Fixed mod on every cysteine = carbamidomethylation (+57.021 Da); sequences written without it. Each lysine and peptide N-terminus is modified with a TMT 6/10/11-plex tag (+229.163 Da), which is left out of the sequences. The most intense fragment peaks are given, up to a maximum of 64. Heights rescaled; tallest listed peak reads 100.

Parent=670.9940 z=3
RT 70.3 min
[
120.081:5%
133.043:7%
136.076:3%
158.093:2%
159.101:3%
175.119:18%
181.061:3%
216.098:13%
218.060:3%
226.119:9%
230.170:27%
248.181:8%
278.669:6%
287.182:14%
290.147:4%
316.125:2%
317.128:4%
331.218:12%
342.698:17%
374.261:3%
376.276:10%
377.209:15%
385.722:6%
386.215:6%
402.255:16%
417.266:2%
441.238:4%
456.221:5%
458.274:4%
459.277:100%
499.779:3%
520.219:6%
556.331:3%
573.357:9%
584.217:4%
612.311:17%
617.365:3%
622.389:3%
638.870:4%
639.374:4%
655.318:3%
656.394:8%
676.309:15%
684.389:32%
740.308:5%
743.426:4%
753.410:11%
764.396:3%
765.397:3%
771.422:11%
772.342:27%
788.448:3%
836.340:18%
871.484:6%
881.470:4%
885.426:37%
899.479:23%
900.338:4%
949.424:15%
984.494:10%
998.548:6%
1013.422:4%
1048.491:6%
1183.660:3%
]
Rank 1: TAGPQSQVLCGVM(+15.99)M(+15.99)DR
Match probability: 99%
Modifications: oxidation on M13 and oxidation on M14; Elemental formula: C78[13C]4H140N23[15N]O28S3; Precursor error: +3.3 ppm; Bond coverage: 13 of 15; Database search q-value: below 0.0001; Precursor neutral mass: 2009.960 Da
Marked peaks:
[
120.081:5% [n/a]
133.043:7% [imm C(cam)]
136.076:3% [n/a]
158.093:2% [y1-NH3+]
159.101:3% [n/a]
175.119:18% [y1+]
181.061:3% [n/a]
216.098:13% [internal-QS]
218.060:3% [internal-CG]
226.119:9% [internal-PQ]
230.170:27% [cleaved tag]
248.181:8% [n/a]
278.669:6% [n/a]
287.182:14% [n/a]
290.147:4% [y2+]
316.125:2% [n/a]
317.128:4% [internal-CGV]
331.218:12% [b1+]
342.698:17% [n/a]
374.261:3% [a2+]
376.276:10% [n/a]
377.209:15% [n/a]
385.722:6% [n/a]
386.215:6% [n/a]
402.255:16% [b2+]
417.266:2% [n/a]
441.238:4% [n/a]
456.221:5% [n/a]
458.274:4% [n/a]
459.277:100% [b3+]
499.779:3% [n/a]
520.219:6% [y4-CH4SO+]
556.331:3% [b4+]
573.357:9% [n/a]
584.217:4% [y4+]
612.311:17% [n/a]
617.365:3% [n/a]
622.389:3% [n/a]
638.870:4% [n/a]
639.374:4% [n/a]
655.318:3% [n/a]
656.394:8% [a5+]
676.309:15% [y6-CH4SO+]
684.389:32% [b5+]
740.308:5% [y6+]
743.426:4% [a6+]
753.410:11% [b6-H2O+]
764.396:3% [n/a]
765.397:3% [n/a]
771.422:11% [b6+]
772.342:27% [n/a]
788.448:3% [n/a]
836.340:18% [y7-CH4SO+]
871.484:6% [a7+]
881.470:4% [b7-H2O+]
885.426:37% [n/a]
899.479:23% [b7+]
900.338:4% [y7+]
949.424:15% [y8-CH4SO+]
984.494:10% [n/a]
998.548:6% [b8+]
1013.422:4% [y8+]
1048.491:6% [y9-CH4SO+]
1183.660:3% [n/a]
]

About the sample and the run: The sample comes from Mus musculus. The sample: material: spinal cord, Triton X-100 insoluble fraction; extract: 0.5% Triton X-100 insoluble fraction. The sample was digested using trypsin. The spectra were recorded on Orbitrap Fusion Lumos.